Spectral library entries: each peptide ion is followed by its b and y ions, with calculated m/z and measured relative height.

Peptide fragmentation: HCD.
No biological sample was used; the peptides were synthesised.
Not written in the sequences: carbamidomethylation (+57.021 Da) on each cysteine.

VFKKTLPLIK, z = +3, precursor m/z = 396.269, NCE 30
147.113 63 y1
187.144 10 y3(2+)
235.670 56 y4(2+)
247.144 8 b2
260.197 54 y2
359.237 3 b6(2+)
373.281 21 y3
375.239 3 b3
406.784 5 y7(2+)
407.763 3 b7(2+)
464.305 2 b8(2+)
470.334 100 y4
470.831 26 y8(2+)
503.334 2 b4
544.366 39 y9(2+)
583.418 8 y5
604.382 6 b5
684.465 25 y6
717.466 6 b6
812.560 41 y7
927.603 3 b8

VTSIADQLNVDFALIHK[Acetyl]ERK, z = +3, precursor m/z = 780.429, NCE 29
147.113 8 y1
201.123 37 b2
288.155 9 b3
303.214 4 y2
370.214 2 y5(2+)
432.257 4 y3
592.351 8 y9(2+)
602.362 9 y4
649.864 4 y10(2+)
699.399 8 y11(2+)
739.421 30 y5
756.420 37 y12(2+)
812.962 33 y13(2+)
852.505 14 y6
876.991 27 y14(2+)
934.505 63 y15(2+)
965.589 8 y7
970.023 100 y16(2+)
1026.565 15 y17(2+)
1036.626 11 y8
1070.081 48 y18(2+)
1120.605 11 y19(2+)
1183.695 12 y9
1298.722 16 y10
1397.790 3 y11

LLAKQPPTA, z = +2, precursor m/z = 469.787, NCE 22
227.175 51 b2
288.155 5 y3
298.213 5 b3
326.213 4 b6(2+)
356.703 1 y7(2+)
374.739 6 b7(2+)
385.208 27 y4
413.245 8 y8(2+)
425.263 14 b8(2+)
426.307 4 b4
513.267 4 y5
554.366 14 b5
641.362 10 y6
651.419 6 b6
712.399 100 y7
825.483 9 y8
849.519 2 b8

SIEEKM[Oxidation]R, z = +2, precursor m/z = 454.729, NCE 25
175.119 6 y1
201.123 36 b2
290.150 2 y4(2+)
322.154 6 y2
330.166 9 b3
354.671 37 y5(2+)
411.213 15 y6(2+)
450.249 14 y3
459.209 3 b4
579.292 27 y4
708.334 100 y5

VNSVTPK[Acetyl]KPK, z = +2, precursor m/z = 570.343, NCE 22
214.119 43 b2
244.166 18 y2
301.151 21 b3
400.219 13 b4
463.787 60 y8(2+)
501.267 12 b5
520.809 52 y9(2+)
639.419 68 y5
740.466 100 y6
839.535 27 y7
896.520 5 b8
926.567 59 y8

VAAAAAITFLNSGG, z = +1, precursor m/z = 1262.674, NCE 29
242.150 6 b3
313.187 13 b4
334.136 9 y4
384.224 37 b5
447.220 7 y5
455.261 100 b6
568.345 54 b7
594.288 6 y6
669.393 31 b8
695.336 15 y7
808.420 6 y8
816.461 37 b9
929.545 23 b10
1043.588 6 b11
1130.620 13 b12
1187.642 3 b13